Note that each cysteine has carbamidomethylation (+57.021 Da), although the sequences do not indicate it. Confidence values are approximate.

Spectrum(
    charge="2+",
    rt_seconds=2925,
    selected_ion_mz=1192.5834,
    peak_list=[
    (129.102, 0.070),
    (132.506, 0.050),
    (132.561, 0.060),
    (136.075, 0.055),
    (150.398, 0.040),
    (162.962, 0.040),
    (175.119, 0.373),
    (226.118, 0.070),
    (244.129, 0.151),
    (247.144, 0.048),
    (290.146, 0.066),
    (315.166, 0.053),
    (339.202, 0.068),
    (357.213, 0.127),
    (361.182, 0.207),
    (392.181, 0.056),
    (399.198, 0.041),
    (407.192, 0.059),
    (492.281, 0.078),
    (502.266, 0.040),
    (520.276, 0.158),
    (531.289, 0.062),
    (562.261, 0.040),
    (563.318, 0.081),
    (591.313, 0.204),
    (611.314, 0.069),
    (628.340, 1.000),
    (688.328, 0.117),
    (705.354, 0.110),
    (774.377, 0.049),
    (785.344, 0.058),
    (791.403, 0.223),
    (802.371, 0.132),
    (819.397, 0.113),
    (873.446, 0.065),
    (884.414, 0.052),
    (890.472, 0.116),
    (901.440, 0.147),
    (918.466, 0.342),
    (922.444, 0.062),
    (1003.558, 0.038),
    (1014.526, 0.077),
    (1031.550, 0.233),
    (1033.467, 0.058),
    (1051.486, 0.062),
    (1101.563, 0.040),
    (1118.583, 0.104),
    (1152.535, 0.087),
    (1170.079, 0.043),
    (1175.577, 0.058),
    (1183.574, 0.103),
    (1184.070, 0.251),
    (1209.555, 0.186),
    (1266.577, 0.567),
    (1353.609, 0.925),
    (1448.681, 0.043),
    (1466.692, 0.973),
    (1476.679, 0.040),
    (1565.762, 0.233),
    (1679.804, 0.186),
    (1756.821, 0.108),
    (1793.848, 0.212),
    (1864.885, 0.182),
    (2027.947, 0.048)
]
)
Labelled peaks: {"175.119": "y(1)+", "290.146": "y(2)+", "361.182": "y(3)+", "531.289": "y(5)+", "628.340": "y(6)+", "791.403": "y(7)+", "922.444": "y(8)+", "1051.486": "y(9)+", "1152.535": "y(10)+", "1209.555": "y(11)+", "1266.577": "y(12)+", "1353.609": "y(13)+", "1466.692": "y(14)+", "1565.762": "y(15)+", "1679.804": "y(16)+", "1793.848": "y(17)+", "1864.885": "y(18)+", "2027.947": "y(19)+", "244.129": "b(2)+", "357.213": "b(3)+", "520.276": "b(4)+", "591.313": "b(5)+", "705.354": "b(6)+", "819.397": "b(7)+", "918.466": "b(8)+", "1031.550": "b(9)+", "1118.583": "b(10)+", "1756.821": "b(16)+", "611.314": "y(6)-NH3+", "774.377": "y(7)-NH3+", "1033.467": "y(9)-H2O+", "1448.681": "y(14)-H2O+", "226.118": "b(2)-H2O+", "339.202": "b(3)-H2O+", "502.266": "b(4)-H2O+", "688.328": "b(6)-NH3+", "802.371": "b(7)-NH3+", "901.440": "b(8)-NH3+", "1014.526": "b(9)-NH3+", "1101.563": "b(10)-NH3+", "492.281": "a(4)+", "563.318": "a(5)+", "890.472": "a(8)+", "1003.558": "a(9)+", "1183.574": "precursor-H2O++", "1184.070": "precursor-NH3++", "315.166": "int LSGG", "392.181": "int DLY", "399.198": "int ANNV", "136.075": "imm Y"}
Rank 1: KDLYANNVLSGGTT[+27.9949]MYPGIADR (confidence 0.90)
Modified residues: formylation on T14; Formula: C103H162N28O35S; Theoretical neutral mass: 2383.1478 Da; Intensity explained: 93%; Backbone bonds with an ion: 19 of 21; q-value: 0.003; Residues whose order the peaks leave open: K1-D2, G18-I19

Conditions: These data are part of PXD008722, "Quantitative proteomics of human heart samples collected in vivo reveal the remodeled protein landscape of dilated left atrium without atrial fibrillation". Sample source (organism): Homo sapiens. The sample: material: right atrium biopsy; clinical group: mitral valve regurgitation; fraction: 1. Protease for the digest: trypsin. Recorded with HCD fragmentation (instrument: Q Exactive).